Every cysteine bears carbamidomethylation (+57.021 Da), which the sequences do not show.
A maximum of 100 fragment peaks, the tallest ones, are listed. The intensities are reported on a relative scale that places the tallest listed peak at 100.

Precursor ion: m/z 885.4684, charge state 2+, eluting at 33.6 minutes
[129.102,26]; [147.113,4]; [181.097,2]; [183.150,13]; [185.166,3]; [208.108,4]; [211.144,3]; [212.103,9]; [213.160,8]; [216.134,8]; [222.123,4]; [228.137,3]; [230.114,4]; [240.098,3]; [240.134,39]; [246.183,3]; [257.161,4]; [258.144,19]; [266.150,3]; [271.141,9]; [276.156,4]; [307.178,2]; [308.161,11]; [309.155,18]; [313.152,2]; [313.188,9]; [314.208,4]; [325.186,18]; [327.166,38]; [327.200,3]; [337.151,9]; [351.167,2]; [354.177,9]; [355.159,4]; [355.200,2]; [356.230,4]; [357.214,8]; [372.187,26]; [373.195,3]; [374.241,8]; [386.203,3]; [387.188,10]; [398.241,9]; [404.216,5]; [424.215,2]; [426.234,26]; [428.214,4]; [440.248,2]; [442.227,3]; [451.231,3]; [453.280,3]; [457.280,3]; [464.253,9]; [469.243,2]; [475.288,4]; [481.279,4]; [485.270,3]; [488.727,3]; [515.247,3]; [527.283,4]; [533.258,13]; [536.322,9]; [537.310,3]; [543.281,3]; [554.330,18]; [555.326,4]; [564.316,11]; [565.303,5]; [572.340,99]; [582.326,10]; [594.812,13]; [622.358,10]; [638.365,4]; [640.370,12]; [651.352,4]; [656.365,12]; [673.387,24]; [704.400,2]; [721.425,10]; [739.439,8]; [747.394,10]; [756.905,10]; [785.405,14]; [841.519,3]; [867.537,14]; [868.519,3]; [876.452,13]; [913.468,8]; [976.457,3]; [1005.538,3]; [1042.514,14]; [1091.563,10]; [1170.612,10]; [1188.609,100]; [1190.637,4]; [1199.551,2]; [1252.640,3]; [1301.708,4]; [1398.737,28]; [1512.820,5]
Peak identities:
- y1+ +K, 147.113
- y2+ +E, 276.156
- y3+ +Q, 404.216
- y4+ +E, 533.258
- y6+ +TI, 747.394
- y9+ +SKE, 1091.563
- y10+ +P, 1188.609
- y10++, 594.812
- y11+ +L, 1301.708
- y11++, 651.352
- y12+ +P, 1398.737
- y13+ +N, 1512.820
- y13++, 756.905
- b2+ +EK, 258.144
- b3+ +N, 372.187
- b4+ +P, 469.243
- b5+ +L, 582.326
- y1-H2O+, 129.102
- y3-H2O+, 386.203
- y3-NH3+, 387.188
- y4-H2O+, 515.247
- y10-H2O+, 1170.612
- b2-H2O+, 240.134
- b3-H2O+, 354.177
- b3-NH3+, 355.159
- b4-H2O+, 451.231
- b5-H2O+, 564.316
- b5-NH3+, 565.303
- b9-H2O+, 1005.538
- a5+, 554.330
- p-H2O++, 876.452
- PSK internal, 313.188
- NPL internal, 325.186
- KNPL internal, 453.280
- PSKET internal, 543.281
- PSKETI internal, 656.365
Sequence: EKNPLPSKETIEQEK (prob. 0.99)
Calculated mass: 1768.9207 Da | Precursor mass error: +0.9 ppm | Share of listed intensity explained: 47% | Bond coverage: 10 of 14 | Species: Homo sapiens | Order not shown by the fragments: E1-K2, S7-E9, T10-I11

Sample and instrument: Sample: Homo sapiens. Conditions of this sample: material: colon mucosa biopsy; clinical group: rheumatoid arthritis, gastrointestinal healthy; method: label-free LC-MS/MS, Q Exactive Plus, positive DDA. Ions fragmented via HCD.